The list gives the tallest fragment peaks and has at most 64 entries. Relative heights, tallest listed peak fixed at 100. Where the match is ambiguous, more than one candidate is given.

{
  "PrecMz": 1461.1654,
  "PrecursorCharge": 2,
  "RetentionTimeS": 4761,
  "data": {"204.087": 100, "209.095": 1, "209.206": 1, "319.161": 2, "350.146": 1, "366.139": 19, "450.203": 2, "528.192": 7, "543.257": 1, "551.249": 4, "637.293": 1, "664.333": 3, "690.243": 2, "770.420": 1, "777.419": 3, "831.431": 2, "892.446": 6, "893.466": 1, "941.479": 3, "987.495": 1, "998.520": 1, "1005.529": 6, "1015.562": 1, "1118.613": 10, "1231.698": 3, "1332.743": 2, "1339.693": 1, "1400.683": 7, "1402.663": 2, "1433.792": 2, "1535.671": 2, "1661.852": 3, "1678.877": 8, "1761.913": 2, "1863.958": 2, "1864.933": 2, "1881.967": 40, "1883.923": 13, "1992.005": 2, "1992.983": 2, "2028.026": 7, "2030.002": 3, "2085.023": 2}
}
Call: MN(+1241.45)TTILLDIITMGDK picked at isotope +1
Probability correct: 90%
Molecular formula: C120H206N20O58S2 | Calculated mass: 2919.3226 Da | Matched intensity: 81% | Backbone bonds with an ion: 11 of 14 | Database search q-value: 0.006 | Stretches of unproven order: M1-N2, G13-K15
Marked peaks:
| m/z | ion |
|---|---|
| 204.087 | oxonium HexNAc |
| 319.161 | y3 |
| 366.139 | oxonium HexHexNAc |
| 450.203 | y4 |
| 528.192 | oxonium Hex2HexNAc |
| 543.257 | b5-H2O |
| 551.249 | y5 |
| 664.333 | y6 |
| 777.419 | y7 |
| 892.446 | y8 |
| 941.479 | Y1^2+ |
| 998.520 | b9-NH3 |
| 1005.529 | y9 |
| 1118.613 | y10 |
| 1231.698 | y11 |
| 1332.743 | y12 |
| 1433.792 | y13 |
| 1678.877 | Y0 |
| 1881.967 | Y1 |
| 2028.026 | Y1+Fuc |
| 2085.023 | Y2 |

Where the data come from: Material from Psylliodes chrysocephalus was analysed. Conditions of this sample: material: whole body, adult females (pool of 4). Proteolysis: trypsin. The instrument in this experiment was Q Exactive; ions were fragmented by HCD.